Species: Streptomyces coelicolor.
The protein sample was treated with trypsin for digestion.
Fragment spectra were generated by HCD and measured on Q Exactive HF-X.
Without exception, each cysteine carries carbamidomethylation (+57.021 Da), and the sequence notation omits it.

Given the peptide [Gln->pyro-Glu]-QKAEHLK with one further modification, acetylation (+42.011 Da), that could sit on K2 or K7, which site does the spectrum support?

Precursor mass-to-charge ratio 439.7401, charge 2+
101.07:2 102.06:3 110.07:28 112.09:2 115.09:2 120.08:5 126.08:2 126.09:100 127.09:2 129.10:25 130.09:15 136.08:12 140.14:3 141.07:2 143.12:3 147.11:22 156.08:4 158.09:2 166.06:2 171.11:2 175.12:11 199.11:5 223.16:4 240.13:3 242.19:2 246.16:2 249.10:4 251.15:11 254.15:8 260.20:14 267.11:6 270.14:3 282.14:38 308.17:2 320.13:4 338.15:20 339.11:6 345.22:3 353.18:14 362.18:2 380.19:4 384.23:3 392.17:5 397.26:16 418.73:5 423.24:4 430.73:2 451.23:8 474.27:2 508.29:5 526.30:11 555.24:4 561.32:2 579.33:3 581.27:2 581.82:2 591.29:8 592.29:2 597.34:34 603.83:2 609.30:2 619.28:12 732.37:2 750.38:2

It is K2, and not K7, that fits y(1) at 147.11, b(2) at 282.14 and y(5) at 597.34. K2 carries the modification: [Gln->pyro-Glu]-QK[Acetyl]AEHLK.

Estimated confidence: 99%
Marked peaks: 126.09: immonium K(ac)-NH3, 282.14: b(2), 597.34: y(5), 110.07: immonium H, 129.10: y(1)-H2O, 147.11: y(1), 338.15: int. AEH, 397.26: y(3), 130.09: y(1)-NH3, 260.20: y(2), 353.18: b(3), 619.28: b(5), 251.15: int. HL, 526.30: y(4), 591.29: a(5), 254.15: a(2), 451.23: int. AEHL, 267.11: int. EH, 508.29: y(4)-H2O, 380.19: int. EHL, 223.16: int. HL-CO, 320.13: int. AEH-H2O, 249.10: int. EH-H2O, 579.33: y(5)-H2O, 384.23: y(6)++, 143.12: immonium K(ac), 102.06: immonium E, 732.37: b(6), 242.19: y(2)-H2O, 362.18: int. EHL-H2O, 101.07: immonium Q, 430.73: parent-H2O++